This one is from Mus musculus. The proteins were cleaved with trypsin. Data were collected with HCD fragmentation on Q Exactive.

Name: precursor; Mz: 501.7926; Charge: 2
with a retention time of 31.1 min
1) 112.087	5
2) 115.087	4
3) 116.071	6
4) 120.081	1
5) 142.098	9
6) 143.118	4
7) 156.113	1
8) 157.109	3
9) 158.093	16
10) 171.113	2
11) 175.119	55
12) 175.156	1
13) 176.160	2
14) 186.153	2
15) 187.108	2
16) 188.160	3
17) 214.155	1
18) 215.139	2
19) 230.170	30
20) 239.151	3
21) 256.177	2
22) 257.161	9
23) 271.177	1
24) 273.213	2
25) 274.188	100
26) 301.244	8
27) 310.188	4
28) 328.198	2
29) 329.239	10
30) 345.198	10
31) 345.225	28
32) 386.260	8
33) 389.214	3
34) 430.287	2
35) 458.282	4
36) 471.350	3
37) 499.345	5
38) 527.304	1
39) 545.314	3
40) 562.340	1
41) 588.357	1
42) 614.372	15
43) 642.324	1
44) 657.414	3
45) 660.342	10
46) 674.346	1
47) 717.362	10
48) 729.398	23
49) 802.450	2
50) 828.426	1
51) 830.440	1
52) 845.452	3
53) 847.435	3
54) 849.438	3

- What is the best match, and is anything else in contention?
  #1 [TMT6plex]-VGIDDVR 98%

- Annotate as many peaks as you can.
  112.087 imm(R-NH3); 143.118 internal-GI-CO; 157.109 y1-H2O; 158.093 y1-NH3; 171.113 internal-GI; 175.119 y1; 230.170 tag ion; 256.177 y2-H2O; 257.161 y2-NH3; 274.188 y2; 301.244 a1; 329.239 b1; 386.260 b2; 389.214 y3; 471.350 a3; 499.345 b3; 614.372 b4; 674.346 y6; 729.398 b5

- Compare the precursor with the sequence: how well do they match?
  Compared with the calculated m/z (501.7927), the error amounts to -0.2 ppm.

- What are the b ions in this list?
  b1, b2, b3, b4 and b5.

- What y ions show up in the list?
  y1, y2, y3 and y6.

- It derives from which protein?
  Cap-specific mRNA (nucleoside-2'-O-)-methyltransferase 1 (Cmtr1, Q9DBC3), residues 450 to 456.